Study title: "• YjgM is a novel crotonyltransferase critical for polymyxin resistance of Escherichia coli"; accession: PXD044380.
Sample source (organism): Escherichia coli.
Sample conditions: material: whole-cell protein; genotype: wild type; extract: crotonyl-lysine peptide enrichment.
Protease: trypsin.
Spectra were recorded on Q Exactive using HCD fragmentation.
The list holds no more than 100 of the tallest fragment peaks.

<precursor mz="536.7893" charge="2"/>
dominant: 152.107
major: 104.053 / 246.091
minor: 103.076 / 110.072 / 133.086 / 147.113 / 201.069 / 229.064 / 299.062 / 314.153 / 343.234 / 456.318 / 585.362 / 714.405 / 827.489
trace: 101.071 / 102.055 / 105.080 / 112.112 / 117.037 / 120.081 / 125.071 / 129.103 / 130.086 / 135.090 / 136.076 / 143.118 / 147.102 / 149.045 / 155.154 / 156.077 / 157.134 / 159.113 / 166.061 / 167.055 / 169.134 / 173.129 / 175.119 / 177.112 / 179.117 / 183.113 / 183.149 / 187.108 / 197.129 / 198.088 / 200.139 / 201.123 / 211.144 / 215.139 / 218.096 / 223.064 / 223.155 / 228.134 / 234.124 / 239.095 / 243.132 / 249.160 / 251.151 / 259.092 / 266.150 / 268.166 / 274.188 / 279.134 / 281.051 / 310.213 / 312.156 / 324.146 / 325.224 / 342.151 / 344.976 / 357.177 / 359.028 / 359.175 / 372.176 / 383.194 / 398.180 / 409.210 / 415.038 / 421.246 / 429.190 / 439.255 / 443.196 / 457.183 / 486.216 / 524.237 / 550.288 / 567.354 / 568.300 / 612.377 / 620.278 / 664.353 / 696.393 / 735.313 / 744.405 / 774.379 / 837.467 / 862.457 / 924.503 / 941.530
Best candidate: MNIEELK(+68.03)K [confident]
Mods: crotonylation on K7
Theoretical neutral mass: 1071.5634 Da
Share of listed intensity explained: 40%
Cleavages seen: 7 of 7
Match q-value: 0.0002
Protein match: Protein GnsA (gnsA, P0AC92)
Residues: 1-8
Species: Escherichia coli
Neutral mass: 1071.564 Da
Ions assigned: imm. M 104.053, b2 246.091, y2 343.234, y5 714.405, y6 827.489, y4 585.362, y1 147.113, y3 456.318, b2-NH3 229.064, y1-H2O 129.103, y7 941.530, y1-NH3 130.086, y5-H2O 696.393, int. IEE 372.176, y4-H2O 567.354, y7-NH3 924.503, y2-H2O 325.224, a2 218.096, int. ELK(+68.03) 439.255, b3-NH3 342.151, imm. E 102.055, int. NIEE 486.216, b3 359.175, int. ELK(+68.03)-H2O 421.246, int. EELK(+68.03) 568.300, int. NIE 357.177